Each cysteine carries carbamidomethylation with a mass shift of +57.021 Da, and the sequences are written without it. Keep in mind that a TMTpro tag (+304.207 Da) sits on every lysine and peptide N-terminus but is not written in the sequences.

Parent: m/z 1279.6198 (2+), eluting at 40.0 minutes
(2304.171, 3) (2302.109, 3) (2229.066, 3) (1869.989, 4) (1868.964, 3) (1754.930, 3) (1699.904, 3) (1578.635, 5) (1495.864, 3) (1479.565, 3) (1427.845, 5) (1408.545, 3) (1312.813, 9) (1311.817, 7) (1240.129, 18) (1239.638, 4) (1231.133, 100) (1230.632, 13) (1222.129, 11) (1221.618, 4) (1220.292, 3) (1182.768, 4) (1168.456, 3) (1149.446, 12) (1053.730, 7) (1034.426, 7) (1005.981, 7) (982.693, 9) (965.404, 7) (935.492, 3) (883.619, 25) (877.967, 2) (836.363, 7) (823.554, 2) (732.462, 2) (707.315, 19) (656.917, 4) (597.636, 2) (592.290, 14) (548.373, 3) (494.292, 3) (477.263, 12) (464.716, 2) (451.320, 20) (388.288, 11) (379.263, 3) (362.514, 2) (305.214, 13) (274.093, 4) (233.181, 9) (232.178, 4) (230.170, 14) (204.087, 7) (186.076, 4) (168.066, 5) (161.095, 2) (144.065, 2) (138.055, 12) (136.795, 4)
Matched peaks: 451.320 y1; 883.619 y2; 982.693 y3; 1053.730 y4; 1182.768 y5; 1311.817 y6; 477.263 b2; 592.290 b3; 707.315 b4; 836.363 b5; 965.404 b6; 1495.864 y8-H3PO4; 1868.964 y11-H3PO4; 1034.426 b7-H3PO4; 1149.446 b8-H3PO4; 1230.632 parent-H3PO4++; 732.462 int EAVK; 305.214 cleaved tag; 1312.813 y6 M+1
Sequences that fit:
1) GDDDEES[Phospho]DEEAVKK (high, 99%)
Calculated monoisotopic mass: 2557.2254 Da
Precursor mass error: -0.1 ppm
Cleavages seen: 11 of 13
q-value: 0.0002

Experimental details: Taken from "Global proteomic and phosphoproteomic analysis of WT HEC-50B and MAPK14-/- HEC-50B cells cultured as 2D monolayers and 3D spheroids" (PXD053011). The sample under study is from Homo sapiens. Experimental condition: strain: HEC-50B; material: cells; time: 12 days culture; extract: phosphopeptides (Fe-NTA enrichment); mixed conditions: wild type and MAPK14 knockout, 2D monolayer and 3D spheroid; fraction: 1. The proteins had been digested by trypsin. The instrument was Orbitrap Exploris 480, and the fragmentation method was HCD.